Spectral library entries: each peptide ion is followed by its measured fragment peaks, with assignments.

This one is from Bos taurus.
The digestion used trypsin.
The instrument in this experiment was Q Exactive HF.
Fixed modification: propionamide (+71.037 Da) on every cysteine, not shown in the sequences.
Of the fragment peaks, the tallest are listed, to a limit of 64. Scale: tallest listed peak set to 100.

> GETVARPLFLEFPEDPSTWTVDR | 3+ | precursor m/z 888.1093
183.15 4
187.11 21
197.13 4
199.11 11
200.14 6
211.14 6
215.14 3
227.10 13
240.10 3
243.13 5
245.13 4
261.16 3
297.19 53
302.13 61
342.13 23 internal-PED
373.21 11
401.20 11 internal-ETVA
412.22 3
481.24 5 y8^2+
489.20 4 internal-FPED
490.26 6 y4
542.81 7 b10^2+
598.32 8 b11-18^2+
602.86 5
603.36 9
607.33 5 b11^2+
614.33 8 b6
651.80 25 y11^2+
676.34 4 y5
686.90 16
687.40 56
725.34 12 y12^2+
736.43 6
736.94 31
777.39 5 y6
794.45 8
824.46 5 b8
864.42 6 y7
866.48 5
867.47 5
876.45 5
883.43 4
961.47 64 y8
966.49 11
971.53 11 b9
1000.54 4
1076.62 57
1077.62 100
1084.62 11 b10
1132.56 4
1185.64 5
1205.54 5 y10
1213.66 48 b11
1245.63 4
1272.69 5
1276.75 8
1302.60 47 y11
1332.73 9 a12
1360.73 32 b12
1372.79 21
1373.80 77
1405.70 4
1449.68 5 y12
1552.77 4
Reliability: 0.99